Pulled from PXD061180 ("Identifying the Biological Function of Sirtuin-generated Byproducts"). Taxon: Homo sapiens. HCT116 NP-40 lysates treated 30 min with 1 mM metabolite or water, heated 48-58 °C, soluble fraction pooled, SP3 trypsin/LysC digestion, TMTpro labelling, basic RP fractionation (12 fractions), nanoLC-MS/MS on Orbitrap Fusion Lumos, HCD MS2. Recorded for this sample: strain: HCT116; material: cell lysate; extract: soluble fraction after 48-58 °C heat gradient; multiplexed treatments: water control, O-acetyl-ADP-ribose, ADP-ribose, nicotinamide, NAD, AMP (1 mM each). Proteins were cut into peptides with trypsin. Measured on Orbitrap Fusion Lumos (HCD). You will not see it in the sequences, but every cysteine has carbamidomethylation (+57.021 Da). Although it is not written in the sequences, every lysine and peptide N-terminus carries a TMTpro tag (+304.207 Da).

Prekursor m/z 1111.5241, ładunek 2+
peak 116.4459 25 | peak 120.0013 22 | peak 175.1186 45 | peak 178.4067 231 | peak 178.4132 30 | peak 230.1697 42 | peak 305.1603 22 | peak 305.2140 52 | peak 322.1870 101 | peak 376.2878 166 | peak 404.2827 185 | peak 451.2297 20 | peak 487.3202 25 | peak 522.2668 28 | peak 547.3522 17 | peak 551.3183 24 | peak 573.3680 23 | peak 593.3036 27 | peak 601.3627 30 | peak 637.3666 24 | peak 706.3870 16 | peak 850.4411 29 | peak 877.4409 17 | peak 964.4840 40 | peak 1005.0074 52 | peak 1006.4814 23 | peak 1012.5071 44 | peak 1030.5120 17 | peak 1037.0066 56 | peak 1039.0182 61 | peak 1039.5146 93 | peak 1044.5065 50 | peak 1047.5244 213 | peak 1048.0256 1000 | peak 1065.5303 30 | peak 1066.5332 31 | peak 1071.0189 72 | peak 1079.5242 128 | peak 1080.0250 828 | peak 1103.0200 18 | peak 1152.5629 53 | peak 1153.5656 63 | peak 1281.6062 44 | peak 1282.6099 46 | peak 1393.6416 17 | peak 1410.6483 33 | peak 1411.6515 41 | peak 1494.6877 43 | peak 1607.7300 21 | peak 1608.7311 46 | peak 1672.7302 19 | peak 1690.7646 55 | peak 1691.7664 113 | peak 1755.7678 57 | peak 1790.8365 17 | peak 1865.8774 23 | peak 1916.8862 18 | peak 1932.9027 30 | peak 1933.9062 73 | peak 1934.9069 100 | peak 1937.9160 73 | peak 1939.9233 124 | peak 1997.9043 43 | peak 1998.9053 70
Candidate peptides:
1. VM[Oxidation]NM[Oxidation]EESTNGSLAAEFR | 0.99
Modifications: oxidation on M2 and oxidation on M4
Elemental formula: C85[13C]7H149N23[15N]2O34S2
Theoretical neutral mass: 2221.0316 Da
Share of listed intensity explained: 30%
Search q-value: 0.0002
Protein match: Signal transducer and activator of transcription 1-alpha/beta (STAT1, P42224)
Location: 389-405
Taxon: Homo sapiens
Precursor neutral mass: 2221.034 Da
Order taken from the database: N3-M4, G10-S11
Explained peaks: 175.1186 (y1); 305.1603 (y2-NH3); 305.2140 (tag ion); 322.1870 (y2); 376.2878 (a1); 404.2827 (b1); 451.2297 (y3); 487.3202 (b2-CH4SO); 522.2668 (y4); 551.3183 (b2); 593.3036 (y5); 601.3627 (b3-CH4SO); 637.3666 (a3); 706.3870 (y6); 850.4411 (y8); 877.4409 (b5-CH4SO); 964.4840 (y9); 1006.4814 (b6-CH4SO); 1047.5244 (y10-H2O); 1065.5303 (y10); 1066.5332 (y10 M+1); 1079.5242 (prec-CH4SO++); 1152.5629 (y11); 1153.5656 (y11 M+1); 1281.6062 (y12); 1282.6099 (y12 M+1); 1410.6483 (y13); 1411.6515 (y13 M+1); 1607.7300 (y15-CH4SO)